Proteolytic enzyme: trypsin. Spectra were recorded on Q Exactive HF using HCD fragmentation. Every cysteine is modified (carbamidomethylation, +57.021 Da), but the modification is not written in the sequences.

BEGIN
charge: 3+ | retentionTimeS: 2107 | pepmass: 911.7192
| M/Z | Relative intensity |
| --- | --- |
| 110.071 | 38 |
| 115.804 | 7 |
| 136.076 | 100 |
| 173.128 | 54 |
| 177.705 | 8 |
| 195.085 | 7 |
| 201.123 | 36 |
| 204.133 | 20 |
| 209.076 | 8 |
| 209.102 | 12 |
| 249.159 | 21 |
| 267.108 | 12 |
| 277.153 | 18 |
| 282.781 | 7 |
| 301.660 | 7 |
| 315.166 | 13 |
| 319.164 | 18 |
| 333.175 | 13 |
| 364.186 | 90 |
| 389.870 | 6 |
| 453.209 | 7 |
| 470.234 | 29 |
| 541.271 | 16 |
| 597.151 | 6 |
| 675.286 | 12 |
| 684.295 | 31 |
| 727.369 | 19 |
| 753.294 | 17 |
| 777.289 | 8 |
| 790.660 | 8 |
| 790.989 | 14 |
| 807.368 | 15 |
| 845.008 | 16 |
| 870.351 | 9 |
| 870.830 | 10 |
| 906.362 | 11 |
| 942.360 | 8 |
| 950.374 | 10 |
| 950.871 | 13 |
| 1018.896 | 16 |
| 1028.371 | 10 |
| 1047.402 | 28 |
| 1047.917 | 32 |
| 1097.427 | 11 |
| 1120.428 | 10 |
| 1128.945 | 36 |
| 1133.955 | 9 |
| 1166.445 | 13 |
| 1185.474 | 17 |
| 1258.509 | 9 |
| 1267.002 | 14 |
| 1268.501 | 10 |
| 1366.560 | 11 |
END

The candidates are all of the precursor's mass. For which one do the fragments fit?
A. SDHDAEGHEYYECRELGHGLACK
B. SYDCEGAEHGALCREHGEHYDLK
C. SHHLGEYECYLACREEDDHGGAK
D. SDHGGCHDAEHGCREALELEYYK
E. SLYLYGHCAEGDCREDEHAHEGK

Choice E (SLYLYGHCAEGDCREDEHAHEGK). Match counts for b and y ions: 0 for A, 0 for B, 1 for C, 0 for D and 17 for E.

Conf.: 0.99
Annotation:
| m/z | ion |
|---|---|
| 204.13 | y2+ |
| 333.18 | y3+ |
| 470.23 | y4+ |
| 541.27 | y5+ |
| 807.37 | y7+ |
| 684.30 | y11++ |
| 870.35 | y15++ |
| 950.37 | y16++ |
| 1018.90 | y17++ |
| 1047.40 | y18++ |
| 1128.95 | y19++ |
| 1185.47 | y20++ |
| 790.66 | y20+++ |
| 1267.00 | y21++ |
| 845.01 | y21+++ |
| 201.12 | b2+ |
| 364.19 | b3+ |
| 1366.56 | b12+ |
| 906.36 | b15++ |
| 315.17 | y3-H2O+ |
| 453.21 | y4-NH3+ |
| 675.29 | y11-H2O++ |
| 1120.43 | y19-NH3++ |
| 1258.51 | y21-NH3++ |
| 173.13 | a2+ |
| 195.09 | int. GH |
| 209.10 | int. HA |
| 249.16 | int. LY-CO |
| 267.11 | int. EH |
| 277.15 | int. LY |
| 110.07 | imm H |
| 136.08 | imm Y |
| 790.99 | y20+++ isotope |
| 950.87 | y16++ isotope |